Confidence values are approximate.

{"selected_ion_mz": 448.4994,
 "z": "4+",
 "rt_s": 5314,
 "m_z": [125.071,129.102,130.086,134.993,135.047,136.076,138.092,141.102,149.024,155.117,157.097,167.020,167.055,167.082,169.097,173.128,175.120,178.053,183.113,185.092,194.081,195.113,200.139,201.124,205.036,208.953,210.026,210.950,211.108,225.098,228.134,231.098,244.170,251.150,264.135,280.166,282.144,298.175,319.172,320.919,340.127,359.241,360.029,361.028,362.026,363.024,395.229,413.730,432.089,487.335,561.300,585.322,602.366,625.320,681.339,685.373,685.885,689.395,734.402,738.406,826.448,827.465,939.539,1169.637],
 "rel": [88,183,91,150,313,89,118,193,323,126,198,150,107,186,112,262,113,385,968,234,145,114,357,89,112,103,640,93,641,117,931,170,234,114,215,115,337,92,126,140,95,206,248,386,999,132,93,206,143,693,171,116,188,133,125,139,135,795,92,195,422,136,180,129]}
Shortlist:
1. LNPPSITELHSDLRAK [very strong, 99%]
PTMs: none
Theoretical neutral mass: 1789.9686 Da
Precursor error: -0.1 ppm
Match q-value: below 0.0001
Source protein: Uncharacterized protein (LtaPh_3658400, A0A640L1K6)
Protein positions: 246-261
Precursor neutral mass: 1789.968 Da
Order not fixed by the main ion series: L1-N2, S5-I6, T7-E8, L13-K16
Labelled peaks:
- 487.335: y4
- 244.170: y4++
- 602.366: y5
- 689.395: y6
- 826.448: y7
- 413.730: y7++
- 939.539: y8
- 1169.637: y10
- 585.322: y10++
- 685.373: y12++
- 228.134: b2
- 129.102: y1-H2O
- 130.086: y1-NH3
- 201.124: y2-NH3
- 211.108: b2-NH3
- 200.139: a2
- 264.135: int(PPS-H2O)
- 280.166: int(PSI-H2O)
- 282.144: int(PPS)
- 298.175: int(PSI)
- 340.127: int(HSD)
- 395.229: int(PPSI)
- 625.320: int(PPSITE)

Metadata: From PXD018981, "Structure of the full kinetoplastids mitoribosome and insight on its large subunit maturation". The study covers Leishmania tarentolae and Trypanosoma cruzi cruzi. The proteins were cleaved with trypsin. How were the spectra acquired? On Q Exactive, using HCD.